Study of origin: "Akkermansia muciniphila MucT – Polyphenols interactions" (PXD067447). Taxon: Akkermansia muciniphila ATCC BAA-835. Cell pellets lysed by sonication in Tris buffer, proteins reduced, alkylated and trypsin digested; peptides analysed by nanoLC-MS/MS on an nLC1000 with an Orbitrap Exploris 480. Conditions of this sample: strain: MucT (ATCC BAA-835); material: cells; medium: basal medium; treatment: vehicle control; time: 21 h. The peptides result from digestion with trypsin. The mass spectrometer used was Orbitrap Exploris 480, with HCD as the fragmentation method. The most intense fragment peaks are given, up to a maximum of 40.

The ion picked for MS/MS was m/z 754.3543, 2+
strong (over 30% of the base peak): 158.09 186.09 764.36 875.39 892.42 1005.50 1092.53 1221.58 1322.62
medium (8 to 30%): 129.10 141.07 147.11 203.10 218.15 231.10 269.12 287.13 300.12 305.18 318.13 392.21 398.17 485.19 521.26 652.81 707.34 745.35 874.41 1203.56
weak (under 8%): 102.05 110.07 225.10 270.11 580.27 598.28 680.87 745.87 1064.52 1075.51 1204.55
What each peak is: 764.36 [y7] | 1092.53 [y10] | 892.42 [y8] | 1221.58 [y11] | 158.09 [a2] | 186.09 [b2] | 1322.62 [y12] | 1005.50 [y9] | 875.39 [y8-NH3] | 392.21 [y4] | 269.12 [b3-H2O] | 521.26 [y5] | 129.10 [y1-H2O] | 707.34 [y6] | 287.13 [b3] | 231.10 [TE internal] | 398.17 [b4-H2O] | 652.81 [y12-H2O²⁺] | 874.41 [y8-H2O] | 745.35 [prec-H2O²⁺] | 318.13 [TES internal] | 1203.56 [y11-H2O] | 305.18 [y3] | 485.19 [b5-H2O] | 147.11 [y1] | 300.12 [TES-H2O internal] | 203.10 [TE-CO internal] | 218.15 [y2] | 1075.51 [y10-NH3] | 598.28 [b6-H2O] | 102.05 [imm E] | 1204.55 [y11-NH3] | 270.11 [b3-NH3]
Proposed sequence: NATESLQGWESSAK
Reliability: almost certain, 99%
Competing matches: none close
PTMs: none; Chemical formula: C63H98N18O25; Monoisotopic mass: 1506.6951 Da; Mass error: -0.7 ppm; Matched intensity: 94%; Backbone bonds with an ion: 12 of 13; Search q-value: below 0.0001; From protein: LamG domain-containing protein (Amuc_1989, B2UNT4); Observed mass: 1506.694 Da; Residues the ladder does not order: N1-A2